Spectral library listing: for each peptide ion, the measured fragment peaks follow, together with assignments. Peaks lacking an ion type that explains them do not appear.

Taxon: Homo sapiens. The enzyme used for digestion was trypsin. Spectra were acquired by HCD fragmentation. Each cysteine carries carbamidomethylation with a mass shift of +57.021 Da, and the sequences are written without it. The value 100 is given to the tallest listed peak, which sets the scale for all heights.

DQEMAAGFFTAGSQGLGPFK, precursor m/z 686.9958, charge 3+
120.08 88 imm. F
147.11 7 y1
244.09 41 b2
373.14 35 b3
391.23 10 y3
448.26 34 y4
618.36 34 y6
698.86 8 y14-NH3++
703.27 23 b7
746.42 9 y7
832.33 8 b8-H2O
833.45 9 y8
850.34 23 b8
872.46 8 y9-H2O
890.48 100 y9
961.51 34 y10
1062.56 37 y11
Assignment confidence: 99%

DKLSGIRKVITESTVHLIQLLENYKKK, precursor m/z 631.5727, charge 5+
110.07 33 imm. H
129.10 100 y1-H2O
130.09 9 y1-NH3
136.08 10 imm. Y
147.11 14 y1
226.12 50 b2-H2O
242.15 7 IQ internal
244.13 28 b2
257.20 10 y2-H2O
275.21 14 y2
292.16 7 YK internal
339.20 19 b3-H2O
340.71 10 y5++
355.23 7 LIQ internal
357.21 22 b3
403.30 10 y3
499.31 7 b9++
509.64 16 y12+++
566.37 12 y4
573.83 10 y9-NH3++
582.34 8 y9++
589.00 41 b16+++
608.57 11 y26^5
608.77 23 y26^5 M+1
608.97 17 y26^5 M+2
609.17 12 y26^5 M+3
626.70 37 b17+++
627.97 25 parent-H2O^5
628.17 54 parent-NH3^5
628.37 60 parent-NH3^5 M+1
628.57 40 parent-NH3^5 M+2
628.77 21 parent-NH3^5 M+3
638.88 19 y10++
664.40 22 b18+++
680.41 31 y5
695.43 20 y11++
707.08 55 b19+++
744.77 16 b20+++
755.94 13 b14-H2O++
763.95 26 y12++
791.44 14 y6-H2O
792.43 12 y6-NH3
805.47 12 b15-H2O++
809.45 56 y6
814.47 23 b15++
883.00 18 b16++
907.53 11 y15++
922.53 27 y7
996.09 12 b18++
1022.57 7 y17++
1023.08 10 y17++ M+1
1035.62 16 y8
1060.11 10 b19++
1060.62 14 b19++ M+1
1116.65 8 b20++
1163.67 10 y9
Assignment confidence: 99%